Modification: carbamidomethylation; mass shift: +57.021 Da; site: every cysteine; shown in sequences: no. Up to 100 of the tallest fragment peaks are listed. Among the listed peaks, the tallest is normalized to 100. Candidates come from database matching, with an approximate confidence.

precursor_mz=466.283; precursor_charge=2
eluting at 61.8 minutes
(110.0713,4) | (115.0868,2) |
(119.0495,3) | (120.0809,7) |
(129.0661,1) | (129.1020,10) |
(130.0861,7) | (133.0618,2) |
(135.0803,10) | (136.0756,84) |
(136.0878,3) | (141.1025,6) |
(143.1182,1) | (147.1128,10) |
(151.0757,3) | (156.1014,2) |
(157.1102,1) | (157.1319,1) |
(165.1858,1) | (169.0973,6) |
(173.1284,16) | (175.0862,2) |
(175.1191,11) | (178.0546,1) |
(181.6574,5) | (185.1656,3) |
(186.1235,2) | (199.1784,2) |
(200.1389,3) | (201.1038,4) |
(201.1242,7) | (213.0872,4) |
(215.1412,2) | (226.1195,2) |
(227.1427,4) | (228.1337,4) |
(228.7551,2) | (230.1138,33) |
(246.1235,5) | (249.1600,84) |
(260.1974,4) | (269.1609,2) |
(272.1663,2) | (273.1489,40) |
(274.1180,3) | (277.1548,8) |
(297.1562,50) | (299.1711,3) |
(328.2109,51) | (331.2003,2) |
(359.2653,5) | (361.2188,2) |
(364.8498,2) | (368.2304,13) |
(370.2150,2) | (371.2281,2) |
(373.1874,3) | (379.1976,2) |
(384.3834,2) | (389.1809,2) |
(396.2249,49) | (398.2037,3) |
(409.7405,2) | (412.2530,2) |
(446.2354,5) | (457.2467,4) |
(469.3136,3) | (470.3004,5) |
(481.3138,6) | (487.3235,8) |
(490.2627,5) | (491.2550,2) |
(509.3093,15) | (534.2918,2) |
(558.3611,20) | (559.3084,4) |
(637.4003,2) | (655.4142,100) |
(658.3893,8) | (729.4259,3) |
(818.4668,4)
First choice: LYPAQVIK, 99%
Explained intensity: 67%; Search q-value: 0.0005; Taxon: Mycobacterium tuberculosis; Neutral mass: 930.551 Da
Peak assignments: 655.4142 y6; 136.0756 imm Y; 249.1600 a2; 328.2109 y6(2+); 297.1562 int PAQ; 396.2249 int PAQV; 558.3611 y5; 509.3093 int PAQVI; 147.1128 y1; 129.1020 y1-H2O; 487.3235 y4; 277.1548 b2; 130.0861 y1-NH3; 169.0973 int PA; 141.1025 int PA-CO; 359.2653 y3; 470.3004 y4-NH3; 260.1974 y2; 228.1337 int QV; 299.1711 int AQV; 200.1389 int QV-CO; 469.3136 y4-H2O; 409.7405 y7(2+); 412.2530 int AQVI

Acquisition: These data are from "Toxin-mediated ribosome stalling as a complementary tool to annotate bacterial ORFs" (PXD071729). Species of origin: Mycobacterium tuberculosis H37Rv. The digest was prepared with trypsin. Analysis was carried out on Orbitrap Eclipse.